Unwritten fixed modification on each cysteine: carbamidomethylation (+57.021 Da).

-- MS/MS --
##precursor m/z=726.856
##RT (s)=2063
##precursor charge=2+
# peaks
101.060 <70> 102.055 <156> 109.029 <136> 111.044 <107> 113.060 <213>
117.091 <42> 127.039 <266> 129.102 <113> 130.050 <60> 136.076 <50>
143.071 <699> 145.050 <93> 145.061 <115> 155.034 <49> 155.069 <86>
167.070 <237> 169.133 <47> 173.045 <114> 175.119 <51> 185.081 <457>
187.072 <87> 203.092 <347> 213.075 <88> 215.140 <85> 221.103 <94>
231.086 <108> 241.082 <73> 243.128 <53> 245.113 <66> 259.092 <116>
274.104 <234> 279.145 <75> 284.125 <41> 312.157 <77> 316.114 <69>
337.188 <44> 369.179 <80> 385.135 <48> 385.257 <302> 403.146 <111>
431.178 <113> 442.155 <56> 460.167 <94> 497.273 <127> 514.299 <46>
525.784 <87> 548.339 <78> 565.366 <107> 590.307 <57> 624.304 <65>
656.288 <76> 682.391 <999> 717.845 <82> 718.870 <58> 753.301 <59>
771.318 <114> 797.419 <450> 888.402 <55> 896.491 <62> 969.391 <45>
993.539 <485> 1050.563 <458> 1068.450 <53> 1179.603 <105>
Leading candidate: SGEEGPVDPAEPIR (confident, 99%)
Modifications: none; Molecular formula: C61H97N17O24; Calculated mass: 1451.6892 Da; Intensity explained: 53%; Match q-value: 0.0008; Taxon: Homo sapiens
Peak identities: 102.055 -> imm. E, 145.061 -> b2, 175.119 -> y1, 187.072 -> int. GE, 241.082 -> int. EE-H2O, 259.092 -> int. EE, 274.104 -> b3, 284.125 -> int. EGP, 312.157 -> int. PVD, 316.114 -> int. GEE, 369.179 -> int. GPVD, 385.135 -> b4-H2O, 385.257 -> y3, 403.146 -> b4, 442.155 -> b5-H2O, 460.167 -> b5, 497.273 -> y9++, 514.299 -> y4, 525.784 -> y10++, 590.307 -> y11++, 656.288 -> b7, 682.391 -> y6, 717.845 -> p-H2O++, 753.301 -> b8-H2O, 771.318 -> b8, 797.419 -> y7, 896.491 -> y8, 993.539 -> y9, 1050.563 -> y10, 1068.450 -> b11, 1179.603 -> y11

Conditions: The material is from Homo sapiens. Recorded for this sample: genotype: wild type. Enzyme: none (no digestion step). Mass spectrometer used: Orbitrap Exploris 480.